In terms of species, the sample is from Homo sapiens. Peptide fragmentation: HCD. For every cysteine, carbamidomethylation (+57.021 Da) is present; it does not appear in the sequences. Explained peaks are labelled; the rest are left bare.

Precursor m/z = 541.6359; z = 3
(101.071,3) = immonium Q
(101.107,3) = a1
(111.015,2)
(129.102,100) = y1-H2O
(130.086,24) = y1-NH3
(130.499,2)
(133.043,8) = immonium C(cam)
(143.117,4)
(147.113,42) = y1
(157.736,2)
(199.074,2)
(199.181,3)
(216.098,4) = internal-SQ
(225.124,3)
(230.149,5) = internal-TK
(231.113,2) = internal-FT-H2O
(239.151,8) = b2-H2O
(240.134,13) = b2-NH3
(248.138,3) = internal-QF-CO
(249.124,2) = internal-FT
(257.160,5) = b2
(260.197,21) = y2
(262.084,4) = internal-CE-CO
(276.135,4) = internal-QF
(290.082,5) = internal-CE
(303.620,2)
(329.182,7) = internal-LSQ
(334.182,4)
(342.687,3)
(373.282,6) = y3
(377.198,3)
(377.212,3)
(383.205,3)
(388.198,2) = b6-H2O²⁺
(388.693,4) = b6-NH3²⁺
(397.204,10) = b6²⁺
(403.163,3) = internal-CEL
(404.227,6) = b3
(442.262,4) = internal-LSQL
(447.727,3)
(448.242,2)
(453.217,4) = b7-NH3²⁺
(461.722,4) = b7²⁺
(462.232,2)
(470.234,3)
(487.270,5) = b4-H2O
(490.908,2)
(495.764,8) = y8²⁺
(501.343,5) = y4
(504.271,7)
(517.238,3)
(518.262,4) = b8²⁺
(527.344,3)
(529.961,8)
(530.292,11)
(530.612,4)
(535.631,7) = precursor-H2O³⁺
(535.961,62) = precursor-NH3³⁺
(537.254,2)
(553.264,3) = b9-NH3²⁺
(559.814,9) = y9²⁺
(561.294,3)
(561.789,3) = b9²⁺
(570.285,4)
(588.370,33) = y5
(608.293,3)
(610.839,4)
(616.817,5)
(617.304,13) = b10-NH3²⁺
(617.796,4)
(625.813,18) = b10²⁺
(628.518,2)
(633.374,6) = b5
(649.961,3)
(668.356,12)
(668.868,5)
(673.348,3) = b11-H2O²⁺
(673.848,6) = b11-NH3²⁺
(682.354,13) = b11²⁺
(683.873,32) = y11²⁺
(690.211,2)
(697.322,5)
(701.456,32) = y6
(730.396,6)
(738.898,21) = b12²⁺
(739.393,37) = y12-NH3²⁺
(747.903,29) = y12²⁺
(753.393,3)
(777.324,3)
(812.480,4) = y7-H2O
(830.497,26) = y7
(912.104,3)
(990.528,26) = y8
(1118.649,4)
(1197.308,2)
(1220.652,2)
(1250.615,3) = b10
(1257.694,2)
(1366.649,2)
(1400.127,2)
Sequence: KQFTKCELSQLLK
Posterior probability: 99%
Elemental formula: C72H123N19O21S
Monoisotopic mass: 1621.8862 Da
Error: -0.2 ppm
Cleavages seen: 12 of 12
From protein: Alpha-lactalbumin (LALBA, P00709)
Measured neutral mass: 1621.886 Da